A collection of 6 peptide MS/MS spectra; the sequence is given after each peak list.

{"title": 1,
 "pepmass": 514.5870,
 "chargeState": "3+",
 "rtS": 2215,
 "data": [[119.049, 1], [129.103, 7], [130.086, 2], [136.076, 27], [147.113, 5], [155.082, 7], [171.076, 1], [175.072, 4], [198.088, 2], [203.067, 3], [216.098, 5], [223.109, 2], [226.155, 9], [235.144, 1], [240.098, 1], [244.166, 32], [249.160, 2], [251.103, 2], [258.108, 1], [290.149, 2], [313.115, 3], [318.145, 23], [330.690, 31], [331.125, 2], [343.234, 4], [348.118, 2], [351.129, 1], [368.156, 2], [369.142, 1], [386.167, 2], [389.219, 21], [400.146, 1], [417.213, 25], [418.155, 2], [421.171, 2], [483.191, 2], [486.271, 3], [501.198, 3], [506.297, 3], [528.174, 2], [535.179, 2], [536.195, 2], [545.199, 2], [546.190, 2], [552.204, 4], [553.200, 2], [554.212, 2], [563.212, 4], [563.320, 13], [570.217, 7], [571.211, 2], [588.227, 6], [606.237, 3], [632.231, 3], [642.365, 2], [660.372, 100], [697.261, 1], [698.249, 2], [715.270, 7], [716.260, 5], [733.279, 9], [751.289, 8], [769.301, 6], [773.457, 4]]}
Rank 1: N(+0.98)SQSTSYLPGYVPK [high, 98%]
Elemental formula: C69H104N16O24
Protein's organism: Homo sapiens
Interpreted peaks: y1-H2O 129.103, y1-NH3 130.086, imm. Y 136.076, y1 147.113, int PG 155.082, a2 175.072, int SQ-H2O 198.088, b2 203.067, int SQ 216.098, int SY-CO 223.109, y2-H2O 226.155, y2 244.166, int SY 251.103, b3-H2O 313.115, int PGY 318.145, y6(2+) 330.690, b3 331.125, y3 343.234, b4-H2O 400.146, int PGYV 417.213, b4 418.155, b5-H2O 501.198, y4 506.297, y5 563.320, b6-H2O 588.227, b6 606.237, y6 660.372, b7-H2O 751.289, b7 769.301, y7 773.457

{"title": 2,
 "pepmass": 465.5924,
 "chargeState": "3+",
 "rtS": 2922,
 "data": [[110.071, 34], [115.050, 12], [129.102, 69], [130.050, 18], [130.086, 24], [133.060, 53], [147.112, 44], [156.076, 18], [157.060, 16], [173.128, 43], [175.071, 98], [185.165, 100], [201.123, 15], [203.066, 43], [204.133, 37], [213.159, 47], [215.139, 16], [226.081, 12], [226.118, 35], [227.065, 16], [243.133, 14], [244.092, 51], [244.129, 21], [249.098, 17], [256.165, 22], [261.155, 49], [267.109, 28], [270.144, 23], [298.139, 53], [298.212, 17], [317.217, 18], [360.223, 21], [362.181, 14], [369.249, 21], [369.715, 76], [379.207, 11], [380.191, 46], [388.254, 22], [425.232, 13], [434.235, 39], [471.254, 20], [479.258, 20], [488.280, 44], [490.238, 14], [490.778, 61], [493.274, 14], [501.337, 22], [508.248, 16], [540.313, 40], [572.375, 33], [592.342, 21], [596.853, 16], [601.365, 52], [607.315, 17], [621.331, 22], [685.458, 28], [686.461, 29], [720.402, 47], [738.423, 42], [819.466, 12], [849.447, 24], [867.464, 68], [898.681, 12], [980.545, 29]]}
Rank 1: DSLVIEHIQVNK [high, 99%]
Elemental formula: C61H103N17O20
Protein's organism: Homo sapiens
Interpreted peaks: imm. H 110.071, y1-H2O 129.102, y1-NH3 130.086, y1 147.112, int SL-CO 173.128, a2 175.071, int LV-CO 185.165, int SL 201.123, b2 203.066, int LV 213.159, int IE-CO 215.139, int IE 243.133, y2-NH3 244.129, int EH-H2O 249.098, y2 261.155, int EH 267.109, b3-H2O 298.139, y3 360.223, int IEH-H2O 362.181, y6(2+) 369.715, int HIQ 379.207, int IEH 380.191, y7-H2O(2+) 425.232, y7(2+) 434.235, y4-NH3 471.254, int VIEH 479.258, y4 488.280, y8(2+) 490.778, int IEHI 493.274, int EHIQ 508.248, y9(2+) 540.313, y10(2+) 596.853, y5 601.365, y6 738.423, y7-H2O 849.447, y7 867.464, y8 980.545

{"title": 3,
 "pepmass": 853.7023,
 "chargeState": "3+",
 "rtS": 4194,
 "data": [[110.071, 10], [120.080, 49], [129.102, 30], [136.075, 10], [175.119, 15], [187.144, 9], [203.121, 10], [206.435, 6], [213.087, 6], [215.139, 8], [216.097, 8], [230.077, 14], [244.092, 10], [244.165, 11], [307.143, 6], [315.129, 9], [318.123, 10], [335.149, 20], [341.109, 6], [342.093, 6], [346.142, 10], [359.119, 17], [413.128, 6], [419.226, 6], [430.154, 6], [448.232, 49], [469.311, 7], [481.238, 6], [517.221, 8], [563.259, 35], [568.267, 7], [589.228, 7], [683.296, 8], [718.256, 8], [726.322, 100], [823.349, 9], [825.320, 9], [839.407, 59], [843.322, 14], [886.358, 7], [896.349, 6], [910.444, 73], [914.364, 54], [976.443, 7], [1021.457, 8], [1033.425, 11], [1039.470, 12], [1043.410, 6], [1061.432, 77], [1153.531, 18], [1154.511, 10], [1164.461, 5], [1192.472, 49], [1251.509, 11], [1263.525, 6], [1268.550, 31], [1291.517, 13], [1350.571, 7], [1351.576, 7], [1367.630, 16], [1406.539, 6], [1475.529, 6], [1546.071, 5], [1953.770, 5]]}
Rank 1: TLEHSDC(+57.02)AFMVDNEAIYDIC(+57.02)R [high, 99%]
Elemental formula: C107H163N29O38S3
Interpreted peaks: imm. H 110.071, imm. F 120.080, imm. Y 136.075, y1 175.119, a2 187.144, b2 215.139, int NE-CO 216.097, int DN 230.077, int NE 244.092, int NEA 315.129, y2-NH3 318.123, y2 335.149, int DNE-H2O 341.109, int MVD 346.142, int DNE 359.119, int DNEA 430.154, y3 448.232, b4 481.238, y4 563.259, b5 568.267, b6 683.296, y5 726.322, b14(2+) 825.320, y6 839.407, b7 843.322, b8-H2O 896.349, y7 910.444, b8 914.364, b9-H2O 1043.410, b9 1061.432, y9 1153.531, y19-NH3(2+) 1164.461, b10 1192.472, y10 1268.550, y11 1367.630

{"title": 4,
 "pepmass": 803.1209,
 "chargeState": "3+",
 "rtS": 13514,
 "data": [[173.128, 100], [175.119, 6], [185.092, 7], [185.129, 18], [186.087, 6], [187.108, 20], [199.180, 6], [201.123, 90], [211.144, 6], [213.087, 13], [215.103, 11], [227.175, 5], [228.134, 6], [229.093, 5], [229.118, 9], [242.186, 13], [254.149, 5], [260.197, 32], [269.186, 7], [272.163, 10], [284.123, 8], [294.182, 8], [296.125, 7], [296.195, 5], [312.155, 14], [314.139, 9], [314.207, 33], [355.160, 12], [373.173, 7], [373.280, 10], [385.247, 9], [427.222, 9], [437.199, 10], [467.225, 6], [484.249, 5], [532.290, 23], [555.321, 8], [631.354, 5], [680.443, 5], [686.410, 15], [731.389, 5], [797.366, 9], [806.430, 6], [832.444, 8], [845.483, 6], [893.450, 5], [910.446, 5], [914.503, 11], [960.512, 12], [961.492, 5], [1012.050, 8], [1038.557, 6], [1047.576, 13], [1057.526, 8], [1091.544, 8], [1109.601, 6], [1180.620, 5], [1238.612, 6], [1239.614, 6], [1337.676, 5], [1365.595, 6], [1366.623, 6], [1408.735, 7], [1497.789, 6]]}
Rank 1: SLLAANNLLAGLRGEPMPSELKL [fairly high, 90%]
Elemental formula: C106H183N29O32S
Protein's organism: Homo sapiens
Interpreted peaks: a2 173.128, int PS 185.092, int LA 185.129, int AN 186.087, int LL-CO 199.180, b2 201.123, int LL 227.175, int NL 228.134, int NN 229.093, y2-H2O 242.186, y2 260.197, int GEP 284.123, b3-H2O 296.195, b3 314.207, y3 373.280, b4 385.247, int PSEL 427.222, y6 686.410, y8 914.503, y19(2+) 1012.050, y20-H2O(2+) 1038.557, y20(2+) 1047.576, y14 1497.789

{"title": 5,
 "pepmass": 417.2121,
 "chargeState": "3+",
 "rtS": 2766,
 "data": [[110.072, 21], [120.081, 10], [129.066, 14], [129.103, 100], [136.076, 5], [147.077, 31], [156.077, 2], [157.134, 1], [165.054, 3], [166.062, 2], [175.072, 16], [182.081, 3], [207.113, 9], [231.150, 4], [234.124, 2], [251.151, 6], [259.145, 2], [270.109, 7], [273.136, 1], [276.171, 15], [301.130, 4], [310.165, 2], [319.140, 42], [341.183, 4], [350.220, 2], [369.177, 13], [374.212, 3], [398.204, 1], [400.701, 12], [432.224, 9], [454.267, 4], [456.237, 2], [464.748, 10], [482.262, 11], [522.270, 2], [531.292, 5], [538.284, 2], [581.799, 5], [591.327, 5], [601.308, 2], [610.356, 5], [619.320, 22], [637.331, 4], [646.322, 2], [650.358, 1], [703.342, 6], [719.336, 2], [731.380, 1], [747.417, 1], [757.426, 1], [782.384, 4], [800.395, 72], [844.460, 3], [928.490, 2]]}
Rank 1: SSFKPGDVIHY [high, 99%]
Elemental formula: C58H84N14O17
Protein's organism: Homo sapiens
Interpreted peaks: imm. H 110.072, imm. F 120.081, imm. Y 136.076, a2 147.077, b2 175.072, y1 182.081, int IH 251.151, int PGD 270.109, int FK 276.171, y2-H2O 301.130, y2 319.140, int VIH 350.220, int PGDV 369.177, int KPGD 398.204, y7(2+) 400.701, y3 432.224, y8-NH3(2+) 456.237, y8(2+) 464.748, int PGDVI 482.262, y4 531.292, y9(2+) 538.284, y10(2+) 581.799, int PGDVIH 619.320, y5 646.322, y6 703.342, b7 719.336, y7-H2O 782.384, y7 800.395, y8 928.490

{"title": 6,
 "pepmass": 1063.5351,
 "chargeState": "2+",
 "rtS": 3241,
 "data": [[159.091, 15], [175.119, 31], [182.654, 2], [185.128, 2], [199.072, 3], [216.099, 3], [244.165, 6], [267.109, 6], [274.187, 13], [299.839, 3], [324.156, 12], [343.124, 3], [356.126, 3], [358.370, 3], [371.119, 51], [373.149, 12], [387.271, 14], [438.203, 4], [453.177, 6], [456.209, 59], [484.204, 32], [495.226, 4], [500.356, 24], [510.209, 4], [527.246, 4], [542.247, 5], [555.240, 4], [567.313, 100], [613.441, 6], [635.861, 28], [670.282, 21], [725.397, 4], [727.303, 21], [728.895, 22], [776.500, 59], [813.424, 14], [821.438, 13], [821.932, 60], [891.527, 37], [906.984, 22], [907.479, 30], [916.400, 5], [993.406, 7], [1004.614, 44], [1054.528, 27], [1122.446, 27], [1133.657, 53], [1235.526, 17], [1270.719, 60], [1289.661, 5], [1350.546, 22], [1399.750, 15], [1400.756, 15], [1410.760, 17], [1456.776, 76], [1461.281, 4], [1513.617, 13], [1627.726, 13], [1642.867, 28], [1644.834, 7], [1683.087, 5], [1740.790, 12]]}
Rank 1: (-17.03)-QSDGIWGEHEIDYILLVR [high, 99%]
Elemental formula: C97H144N24O30
Protein's organism: Homo sapiens
Interpreted peaks: imm. W 159.091, y1 175.119, b2 199.072, int EH 267.109, y2 274.187, a4 343.124, b4 371.119, int WGE 373.149, y3 387.271, a5 456.209, b5 484.204, y4 500.356, int WGEH 510.209, y5 613.441, y10(2+) 635.861, b6 670.282, b7 727.303, y12(2+) 728.895, y6 776.500, y13-NH3(2+) 813.424, y13(2+) 821.932, y7 891.527, y15(2+) 906.984, y15(2+)+i 907.479, b9 993.406, y8 1004.614, precursor-H2O(2+) 1054.528, b10 1122.446, y9 1133.657, b11 1235.526, y10 1270.719, b12 1350.546, y11 1399.750, y11+i 1400.756, y12 1456.776, b13 1513.617, y13 1642.867

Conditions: Organism of origin: Homo sapiens. The method of fragmentation was HCD.